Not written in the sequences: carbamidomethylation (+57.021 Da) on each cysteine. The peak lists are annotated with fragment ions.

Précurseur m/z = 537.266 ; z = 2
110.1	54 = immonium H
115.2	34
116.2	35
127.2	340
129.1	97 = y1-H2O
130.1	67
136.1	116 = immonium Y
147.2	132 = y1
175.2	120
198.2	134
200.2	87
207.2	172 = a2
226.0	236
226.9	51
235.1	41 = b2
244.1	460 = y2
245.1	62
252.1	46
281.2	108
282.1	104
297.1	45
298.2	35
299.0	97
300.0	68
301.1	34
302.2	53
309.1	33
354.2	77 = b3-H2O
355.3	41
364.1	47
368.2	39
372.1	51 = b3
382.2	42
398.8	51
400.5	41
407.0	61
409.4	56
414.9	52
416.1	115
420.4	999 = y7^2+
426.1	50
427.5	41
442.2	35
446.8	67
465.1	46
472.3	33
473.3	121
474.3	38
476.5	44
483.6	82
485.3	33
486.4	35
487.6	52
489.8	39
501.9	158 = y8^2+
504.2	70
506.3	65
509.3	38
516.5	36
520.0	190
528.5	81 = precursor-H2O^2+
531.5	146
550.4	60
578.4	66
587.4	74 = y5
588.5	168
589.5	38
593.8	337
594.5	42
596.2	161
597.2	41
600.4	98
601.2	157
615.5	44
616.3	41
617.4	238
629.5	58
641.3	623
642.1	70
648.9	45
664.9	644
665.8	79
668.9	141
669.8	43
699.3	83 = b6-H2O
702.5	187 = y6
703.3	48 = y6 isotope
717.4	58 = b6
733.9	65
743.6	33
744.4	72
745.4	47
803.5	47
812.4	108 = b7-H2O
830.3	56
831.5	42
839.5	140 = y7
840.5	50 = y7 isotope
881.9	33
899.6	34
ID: AYHDETLPK
Estimated confidence: 0.99
Alternatives: -
Molecular formula: C48H72N12O16
Explained intensity: 31%
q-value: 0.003
Species: Methylorubrum extorquens
Measured neutral mass: 1072.517 Da

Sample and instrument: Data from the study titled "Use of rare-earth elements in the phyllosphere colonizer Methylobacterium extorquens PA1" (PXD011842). The sample under study is from Methylorubrum extorquens PA1. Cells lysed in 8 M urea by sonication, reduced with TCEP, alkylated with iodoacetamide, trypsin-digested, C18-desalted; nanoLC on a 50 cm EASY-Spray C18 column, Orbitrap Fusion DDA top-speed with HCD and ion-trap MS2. Experimental condition: strain: PA1; material: bacterial cells. Protein cleavage by trypsin. Note that the data were acquired on Orbitrap Fusion with HCD fragmentation. MS2 resolution: low (0.5 m/z tolerance).